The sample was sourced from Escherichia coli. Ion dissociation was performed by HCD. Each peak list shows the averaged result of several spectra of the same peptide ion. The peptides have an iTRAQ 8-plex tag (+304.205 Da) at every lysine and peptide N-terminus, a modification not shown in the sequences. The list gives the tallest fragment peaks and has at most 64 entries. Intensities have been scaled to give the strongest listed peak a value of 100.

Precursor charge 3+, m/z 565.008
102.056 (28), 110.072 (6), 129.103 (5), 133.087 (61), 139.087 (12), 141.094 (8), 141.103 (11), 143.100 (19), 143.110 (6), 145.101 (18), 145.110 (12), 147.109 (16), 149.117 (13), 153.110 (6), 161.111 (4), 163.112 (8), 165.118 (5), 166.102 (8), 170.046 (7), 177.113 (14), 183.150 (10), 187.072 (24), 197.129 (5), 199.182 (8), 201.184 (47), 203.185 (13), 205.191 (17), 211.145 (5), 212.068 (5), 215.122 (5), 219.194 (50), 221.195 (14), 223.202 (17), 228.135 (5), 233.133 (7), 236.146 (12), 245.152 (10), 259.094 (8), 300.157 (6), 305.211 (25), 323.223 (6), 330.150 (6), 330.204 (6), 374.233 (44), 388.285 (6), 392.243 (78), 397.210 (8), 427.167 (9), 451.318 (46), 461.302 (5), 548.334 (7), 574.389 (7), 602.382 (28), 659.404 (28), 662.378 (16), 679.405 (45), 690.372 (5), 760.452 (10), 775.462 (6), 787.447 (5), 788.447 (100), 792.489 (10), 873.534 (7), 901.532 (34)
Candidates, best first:
  SPIGELINNK (prob. 0.99)
Intensity explained: 46%
Organism: Escherichia coli
Order not shown by the fragments: P2-I3
Fragment ions:
mz,ion
451.32,y(1)
679.41,y(3)
792.49,y(4)
392.24,b(1)
602.38,b(3)
659.40,b(4)
788.45,b(5)
901.53,b(6)
548.33,y(2)-NH3
662.38,y(3)-NH3
775.46,y(4)-NH3
461.30,a(2)
574.39,a(3)
760.45,a(5)
873.53,a(6)
300.16,int IGE
397.21,int PIGE
102.06,E immonium
305.21,cleaved tag